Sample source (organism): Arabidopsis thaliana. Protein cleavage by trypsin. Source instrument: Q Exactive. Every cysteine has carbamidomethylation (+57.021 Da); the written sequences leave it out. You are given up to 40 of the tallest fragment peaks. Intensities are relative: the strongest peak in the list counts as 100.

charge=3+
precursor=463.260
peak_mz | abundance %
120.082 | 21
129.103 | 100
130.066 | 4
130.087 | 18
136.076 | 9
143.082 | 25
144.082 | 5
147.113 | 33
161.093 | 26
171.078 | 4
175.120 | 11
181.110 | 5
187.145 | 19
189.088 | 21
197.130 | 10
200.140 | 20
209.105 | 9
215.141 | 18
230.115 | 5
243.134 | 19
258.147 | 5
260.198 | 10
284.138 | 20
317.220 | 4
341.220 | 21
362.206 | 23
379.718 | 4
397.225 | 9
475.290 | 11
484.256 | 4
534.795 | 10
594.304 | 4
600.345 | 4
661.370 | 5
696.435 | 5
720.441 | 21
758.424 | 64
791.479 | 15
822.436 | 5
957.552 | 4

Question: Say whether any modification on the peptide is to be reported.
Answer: Nope.

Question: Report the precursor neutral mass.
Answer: 1386.758 Da, i.e. (m/z − 1.00728) × 3.

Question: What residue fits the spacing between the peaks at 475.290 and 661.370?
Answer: With a residue mass of 186.079, tryptophan (W) matches the gap of 186.080.

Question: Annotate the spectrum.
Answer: y1 +K 147.113, y3 +SQ 362.206, y4 +I 475.290, y5 +W 661.370, y6 +P 758.424, y6++ 379.718, y8 +AK 957.552, y10++ +LE 600.345, b2 +ST 189.088, y1-H2O 129.103, y1-NH3 130.087, y2-NH3 258.147, y9-H2O++ 534.795, b2-H2O 171.078, a2 161.093, internal PWI 397.225, internal PWIS 484.256

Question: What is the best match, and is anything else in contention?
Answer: STLEAKPWISQK (confidence 0.99)

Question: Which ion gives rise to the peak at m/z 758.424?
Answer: At m/z 758.424: y6, corresponding to the last 6 residues (PWISQK), charge 1+.

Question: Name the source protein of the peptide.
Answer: Small ribosomal subunit protein cS23z (At1g68590, Q9SX22), residues 129 to 140; the same sequence is also encoded elsewhere (other genes: 1).

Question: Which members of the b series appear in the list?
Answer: b2.

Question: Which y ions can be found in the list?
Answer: y1, y3, y4, y5, y6, y8 and y10.